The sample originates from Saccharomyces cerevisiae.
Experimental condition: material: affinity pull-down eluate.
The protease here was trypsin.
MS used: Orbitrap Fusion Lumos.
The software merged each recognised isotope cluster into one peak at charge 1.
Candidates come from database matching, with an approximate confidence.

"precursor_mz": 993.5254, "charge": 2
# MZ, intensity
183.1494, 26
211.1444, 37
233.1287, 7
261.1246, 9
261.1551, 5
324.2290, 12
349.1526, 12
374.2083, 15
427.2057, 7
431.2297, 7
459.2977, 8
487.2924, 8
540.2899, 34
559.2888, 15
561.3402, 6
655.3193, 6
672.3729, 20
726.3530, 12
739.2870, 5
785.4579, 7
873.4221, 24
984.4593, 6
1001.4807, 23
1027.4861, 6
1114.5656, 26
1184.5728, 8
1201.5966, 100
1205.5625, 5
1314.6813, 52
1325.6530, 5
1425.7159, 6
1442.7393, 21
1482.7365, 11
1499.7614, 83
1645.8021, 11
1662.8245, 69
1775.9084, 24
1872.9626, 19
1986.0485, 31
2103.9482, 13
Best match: LPIYGQISLQFADLHDR (prob. 0.99)
Modifications: none; Elemental formula: C91H140N24O26; Precursor error: -0.4 ppm; Intensity explained: 92%; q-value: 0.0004; Protein match: Acetyl-CoA carboxylase (ACC1, Q00955); Residues the ladder does not order: H15-R17
Annotation: y3 +HDR at 427.2057 | y4 +L at 540.2899 | y5 +D at 655.3193 | y6 +A at 726.3530 | y7 +F at 873.4221 | y8 +Q at 1001.4807 | y9 +L at 1114.5656 | y10 +S at 1201.5966 | y11 +I at 1314.6813 | y12 +Q at 1442.7393 | y13 +G at 1499.7614 | y14 +Y at 1662.8245 | y15 +I at 1775.9084 | y16 +P at 1872.9626 | b2 +LP at 211.1444 | b3 +I at 324.2290 | b4 +Y at 487.2924 | b6 +GQ at 672.3729 | b7 +I at 785.4579 | y8-NH3 at 984.4593 | y10-NH3 at 1184.5728 | y12-NH3 at 1425.7159 | y13-NH3 at 1482.7365 | y14-NH3 at 1645.8021 | a2 at 183.1494 | a4 at 459.2977 | precursor at 1986.0485 | internal-YGQ at 349.1526 | internal-PIY at 374.2083 | internal-PIYG at 431.2297 | internal-PIYGQ at 559.2888